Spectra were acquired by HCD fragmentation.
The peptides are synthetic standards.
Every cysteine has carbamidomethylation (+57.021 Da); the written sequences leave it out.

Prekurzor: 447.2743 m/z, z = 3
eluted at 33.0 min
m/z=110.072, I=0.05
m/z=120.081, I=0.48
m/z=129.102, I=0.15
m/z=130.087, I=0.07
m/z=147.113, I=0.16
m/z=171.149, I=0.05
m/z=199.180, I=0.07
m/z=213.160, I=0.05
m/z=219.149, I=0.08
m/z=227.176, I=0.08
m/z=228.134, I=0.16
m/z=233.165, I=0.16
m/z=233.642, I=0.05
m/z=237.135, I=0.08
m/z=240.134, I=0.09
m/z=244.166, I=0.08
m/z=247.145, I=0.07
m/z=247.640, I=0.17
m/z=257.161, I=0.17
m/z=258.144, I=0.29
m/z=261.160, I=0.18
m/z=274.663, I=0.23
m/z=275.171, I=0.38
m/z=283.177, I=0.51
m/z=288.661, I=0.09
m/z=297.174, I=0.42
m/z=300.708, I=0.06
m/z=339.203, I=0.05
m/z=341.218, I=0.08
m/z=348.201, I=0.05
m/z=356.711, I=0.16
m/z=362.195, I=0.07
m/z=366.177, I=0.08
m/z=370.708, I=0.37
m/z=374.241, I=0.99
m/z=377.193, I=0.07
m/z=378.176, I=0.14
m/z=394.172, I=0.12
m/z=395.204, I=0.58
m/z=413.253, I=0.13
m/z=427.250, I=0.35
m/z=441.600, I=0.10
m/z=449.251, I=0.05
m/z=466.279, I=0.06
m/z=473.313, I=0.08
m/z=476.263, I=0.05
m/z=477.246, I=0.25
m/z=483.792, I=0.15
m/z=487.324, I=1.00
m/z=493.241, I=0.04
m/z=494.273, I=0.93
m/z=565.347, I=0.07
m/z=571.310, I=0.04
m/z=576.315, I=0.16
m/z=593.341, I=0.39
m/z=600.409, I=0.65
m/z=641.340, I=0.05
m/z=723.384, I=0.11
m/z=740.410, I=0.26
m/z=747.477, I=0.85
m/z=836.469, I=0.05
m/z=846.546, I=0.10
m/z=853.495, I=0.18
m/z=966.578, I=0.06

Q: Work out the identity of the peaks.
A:
Imm-H	110.07
Imm-F	120.08
y1-H2O	129.10
y1-NH3	130.09
y1	147.11
int(LI-CO)	199.18
int(IV)	213.16
int(VF-CO)	219.15
int(LI)	227.18
int(VQ)	228.13
int(FL-CO)	233.17
int(HV)	237.14
b2-H2O	240.13
y4++	244.17
int(VF)	247.15
b4++	247.64
y2-H2O	257.16
b2	258.14
int(FL)	261.16
y2	275.17
b5-NH3++	288.66
b5++	297.17
y5++	300.71
int(IVQ)	341.22
b6-NH3++	362.20
int(EHV)	366.18
b6++	370.71
y3	374.24
b3-H2O	377.19
b3-NH3	378.18
b3	395.20
b7++	427.25
parent-NH3+++	441.60
a4	466.28
y8++	473.31
b4-H2O	476.26
b4-NH3	477.25
b8++	483.79
y4	487.32
b4	494.27
a5	565.35
b5-NH3	576.32
b5	593.34
y5	600.41
b6-NH3	723.38
b6	740.41
y6	747.48
b7-NH3	836.47
y7	846.55
b7	853.50
b8	966.58

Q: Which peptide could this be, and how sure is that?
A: KEHVVFLIVQK (confidence 99%)

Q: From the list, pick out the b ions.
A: b2, b3, b4, b5, b6, b7 and b8.

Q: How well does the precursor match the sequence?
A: Calc. m/z 447.2747, error -1.0 ppm.

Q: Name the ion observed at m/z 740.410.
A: Assignment for m/z 740.410: b6, i.e. the first 6 residues (KEHVVF), charge 1+.